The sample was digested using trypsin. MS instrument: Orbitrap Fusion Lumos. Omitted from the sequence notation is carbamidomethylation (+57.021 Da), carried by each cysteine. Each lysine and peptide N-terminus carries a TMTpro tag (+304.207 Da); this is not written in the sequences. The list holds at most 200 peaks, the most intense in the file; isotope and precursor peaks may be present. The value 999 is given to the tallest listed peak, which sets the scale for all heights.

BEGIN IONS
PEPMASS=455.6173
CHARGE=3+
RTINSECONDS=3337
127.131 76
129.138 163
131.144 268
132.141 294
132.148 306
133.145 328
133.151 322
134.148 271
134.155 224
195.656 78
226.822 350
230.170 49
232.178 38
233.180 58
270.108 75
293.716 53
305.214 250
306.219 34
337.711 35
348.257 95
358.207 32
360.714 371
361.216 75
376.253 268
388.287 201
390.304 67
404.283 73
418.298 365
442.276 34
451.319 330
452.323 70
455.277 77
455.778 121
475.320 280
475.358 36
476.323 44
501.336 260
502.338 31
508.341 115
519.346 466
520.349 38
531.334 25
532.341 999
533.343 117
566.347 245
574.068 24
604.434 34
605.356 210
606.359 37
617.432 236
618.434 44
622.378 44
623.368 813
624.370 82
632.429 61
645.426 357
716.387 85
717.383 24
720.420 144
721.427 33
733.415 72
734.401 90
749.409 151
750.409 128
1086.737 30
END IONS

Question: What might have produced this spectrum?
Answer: AVGLPGDK
Reliability: confident

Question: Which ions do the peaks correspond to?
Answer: 127.131 [reporter ion], 129.138 [reporter ion], 131.144 [reporter ion], 132.141 [reporter ion], 132.148 [reporter ion], 133.145 [reporter ion], 133.151 [reporter ion], 134.148 [reporter ion], 134.155 [reporter ion], 270.108 [int. PGD], 305.214 [tag ion], 306.219 [tag ion iso1], 348.257 [a1], 360.714 [y4^2], 361.216 [y4^2 iso1], 376.253 [b1], 451.319 [y1], 452.323 [y1 iso1], 475.320 [b2], 476.323 [b2 iso1], 532.341 [b3], 533.343 [b3 iso1], 566.347 [y2], 605.356 [y3-18], 606.359 [y3-18 iso1], 617.432 [a4], 618.434 [a4 iso1], 623.368 [y3], 624.370 [y3 iso1], 645.426 [b4], 720.420 [y4], 721.427 [y4 iso1]

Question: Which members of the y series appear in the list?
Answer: y1, y2, y3 and y4.

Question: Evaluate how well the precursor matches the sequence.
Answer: The mass error is -1.4 ppm, as the calculated m/z is 455.6180.

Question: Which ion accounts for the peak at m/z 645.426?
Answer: The peak at m/z 645.426 is assigned to b4, which represents the first 4 residues (AVGL), charge 1+.

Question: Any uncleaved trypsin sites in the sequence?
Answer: None.